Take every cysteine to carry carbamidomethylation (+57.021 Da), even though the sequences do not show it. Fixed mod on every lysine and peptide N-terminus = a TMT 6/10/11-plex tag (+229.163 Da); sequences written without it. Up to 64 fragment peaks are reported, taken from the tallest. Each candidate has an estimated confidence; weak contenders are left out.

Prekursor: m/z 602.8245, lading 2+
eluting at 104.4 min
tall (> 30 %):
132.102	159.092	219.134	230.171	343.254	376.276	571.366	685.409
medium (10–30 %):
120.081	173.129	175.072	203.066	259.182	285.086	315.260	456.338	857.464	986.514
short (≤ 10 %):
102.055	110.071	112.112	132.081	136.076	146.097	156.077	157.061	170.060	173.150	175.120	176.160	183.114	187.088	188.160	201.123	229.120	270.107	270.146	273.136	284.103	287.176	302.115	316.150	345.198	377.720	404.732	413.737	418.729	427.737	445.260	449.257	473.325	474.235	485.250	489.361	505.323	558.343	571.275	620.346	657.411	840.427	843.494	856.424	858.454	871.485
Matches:
* LLDNWDSL (prob. 99%)
Elemental formula: C52[13C]4H86N11[15N]O17; Theoretical neutral mass: 1203.6338 Da; Error: +0.5 ppm; Intensity explained: 64%; Protein's organism: Canis lupus
Ions assigned: 159.092 imm. W; 685.409 b4; 230.171 whole tag; 571.366 b3; 219.134 y2; 132.102 y1; 343.254 b1; 986.514 b6; 456.338 b2; 315.260 a1; 175.072 internal DS-CO; 203.066 internal DS; 201.123 y2-H2O; 657.411 a4; 843.494 a5; 316.150 y3-H2O; 871.485 b5; 302.115 internal WD; 229.120 internal LD

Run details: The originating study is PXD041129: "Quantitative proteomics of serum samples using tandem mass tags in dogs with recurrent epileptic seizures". Organism of origin: Canis lupus. Sample details: material: serum. Digestion: trypsin. The measurements were made on Q Exactive.